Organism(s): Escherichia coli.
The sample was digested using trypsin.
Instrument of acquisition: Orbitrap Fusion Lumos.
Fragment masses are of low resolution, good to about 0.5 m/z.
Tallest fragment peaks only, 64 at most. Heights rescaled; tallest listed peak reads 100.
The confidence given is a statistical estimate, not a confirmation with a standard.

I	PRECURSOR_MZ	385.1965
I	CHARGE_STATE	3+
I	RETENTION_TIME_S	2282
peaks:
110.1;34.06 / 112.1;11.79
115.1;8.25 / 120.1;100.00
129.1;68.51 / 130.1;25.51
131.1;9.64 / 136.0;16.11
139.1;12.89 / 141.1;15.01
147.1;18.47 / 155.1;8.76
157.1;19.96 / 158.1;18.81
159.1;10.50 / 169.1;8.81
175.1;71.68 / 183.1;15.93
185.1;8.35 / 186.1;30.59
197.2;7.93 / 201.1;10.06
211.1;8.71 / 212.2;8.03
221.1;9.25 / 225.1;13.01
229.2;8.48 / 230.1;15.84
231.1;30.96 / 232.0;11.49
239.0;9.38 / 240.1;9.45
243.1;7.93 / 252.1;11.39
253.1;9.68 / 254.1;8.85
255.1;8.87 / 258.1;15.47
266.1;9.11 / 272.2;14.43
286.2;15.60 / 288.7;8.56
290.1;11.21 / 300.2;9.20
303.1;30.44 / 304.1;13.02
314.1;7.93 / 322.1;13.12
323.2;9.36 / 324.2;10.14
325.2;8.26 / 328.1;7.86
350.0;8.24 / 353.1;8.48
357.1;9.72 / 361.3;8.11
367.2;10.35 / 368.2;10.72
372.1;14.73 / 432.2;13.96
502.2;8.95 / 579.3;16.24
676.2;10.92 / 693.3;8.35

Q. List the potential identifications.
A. QFNANFEKR (near certain)

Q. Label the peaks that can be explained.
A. 120.1 imm(F), 175.1 y1, 231.1 b4++, 303.1 y2, 157.1 y1-H2O, 579.3 y4, 258.1 b2-H2O, 372.1 b3-H2O, 432.2 y3, 290.1 y4++, 693.3 y5

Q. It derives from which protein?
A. Periplasmic chaperone Spy (spy, Q8XDZ4), residues 137 to 145.

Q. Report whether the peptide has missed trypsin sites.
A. Yes; the enzyme missed 1, after K8.